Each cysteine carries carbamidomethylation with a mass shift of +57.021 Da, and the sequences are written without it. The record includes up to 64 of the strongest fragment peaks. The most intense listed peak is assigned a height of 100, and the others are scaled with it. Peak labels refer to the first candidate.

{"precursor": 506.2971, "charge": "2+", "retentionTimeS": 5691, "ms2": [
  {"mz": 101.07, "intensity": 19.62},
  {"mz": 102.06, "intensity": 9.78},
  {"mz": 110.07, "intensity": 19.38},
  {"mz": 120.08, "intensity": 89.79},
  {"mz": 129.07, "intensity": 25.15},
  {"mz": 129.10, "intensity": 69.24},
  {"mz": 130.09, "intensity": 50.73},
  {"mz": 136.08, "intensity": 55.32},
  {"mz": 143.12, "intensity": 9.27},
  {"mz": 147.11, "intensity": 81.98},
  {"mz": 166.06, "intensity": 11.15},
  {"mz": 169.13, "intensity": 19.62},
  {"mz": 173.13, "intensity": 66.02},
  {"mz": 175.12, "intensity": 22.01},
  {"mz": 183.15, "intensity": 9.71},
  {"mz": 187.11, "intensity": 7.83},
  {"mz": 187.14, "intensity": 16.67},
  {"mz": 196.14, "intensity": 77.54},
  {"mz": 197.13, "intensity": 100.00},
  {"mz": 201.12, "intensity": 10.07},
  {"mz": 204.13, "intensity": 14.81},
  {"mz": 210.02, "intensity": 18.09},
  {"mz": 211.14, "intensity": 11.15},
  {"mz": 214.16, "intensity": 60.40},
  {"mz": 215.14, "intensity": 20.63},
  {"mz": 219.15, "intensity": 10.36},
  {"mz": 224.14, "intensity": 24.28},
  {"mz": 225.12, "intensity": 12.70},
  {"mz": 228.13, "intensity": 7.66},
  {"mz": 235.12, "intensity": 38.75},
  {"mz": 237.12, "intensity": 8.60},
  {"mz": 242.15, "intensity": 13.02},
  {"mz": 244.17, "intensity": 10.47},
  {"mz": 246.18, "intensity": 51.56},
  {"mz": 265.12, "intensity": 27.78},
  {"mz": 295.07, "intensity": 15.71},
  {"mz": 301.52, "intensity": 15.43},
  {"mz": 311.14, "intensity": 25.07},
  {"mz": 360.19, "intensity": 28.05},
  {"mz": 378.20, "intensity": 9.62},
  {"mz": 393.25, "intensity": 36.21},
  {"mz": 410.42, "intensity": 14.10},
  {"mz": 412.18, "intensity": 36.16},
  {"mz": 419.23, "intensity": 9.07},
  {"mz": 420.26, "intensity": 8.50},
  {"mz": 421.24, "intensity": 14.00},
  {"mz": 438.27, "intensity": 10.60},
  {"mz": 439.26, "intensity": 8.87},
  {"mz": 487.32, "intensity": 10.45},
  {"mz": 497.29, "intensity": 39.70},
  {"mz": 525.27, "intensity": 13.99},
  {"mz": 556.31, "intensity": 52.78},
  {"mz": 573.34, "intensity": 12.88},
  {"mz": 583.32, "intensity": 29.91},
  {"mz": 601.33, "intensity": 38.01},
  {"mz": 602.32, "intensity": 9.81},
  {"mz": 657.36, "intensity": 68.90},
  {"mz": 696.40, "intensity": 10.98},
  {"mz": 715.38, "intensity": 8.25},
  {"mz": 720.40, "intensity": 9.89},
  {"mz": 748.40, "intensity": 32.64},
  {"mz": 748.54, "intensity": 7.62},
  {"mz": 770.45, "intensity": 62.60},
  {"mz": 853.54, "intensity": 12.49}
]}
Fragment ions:
147.11: y1 +K
246.18: y2 +V
393.25: y3 +F
556.31: y4 +Y
657.36: y5 +T
770.45: y6 +L
242.15: b2 +QI
129.10: y1-H2O
130.09: y1-NH3
224.14: b2-H2O
225.12: b2-NH3
438.27: b4-H2O
439.26: b4-NH3
601.33: b5-H2O
602.32: b5-NH3
748.40: b6-H2O
101.07: a1
214.16: a2
497.29: p-H2O++
187.14: internal-LT-CO
197.13: internal-LT-H2O
215.14: internal-LT
237.12: internal-TY-CO
265.12: internal-TY
311.14: internal-YF
360.19: internal-LTY-H2O
378.20: internal-LTY
412.18: internal-TYF
525.27: internal-LTYF
120.08: immonium F
136.08: immonium Y
Best candidate: QILTYFVK [0.99]
Modifications: none | Formula: C50H78N10O12 | Theoretical neutral mass: 1010.5801 Da | Mass error: -0.4 ppm | Backbone bonds with an ion: 6 of 7 | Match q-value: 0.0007 | Residues the ladder does not order: Q1-I2

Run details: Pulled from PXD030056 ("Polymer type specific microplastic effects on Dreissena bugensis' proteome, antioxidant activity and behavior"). Origin (species): Dreissena rostriformis bugensis. The sample: material: digestive gland. The digest was prepared with trypsin. The spectra were recorded on Q Exactive HF-X.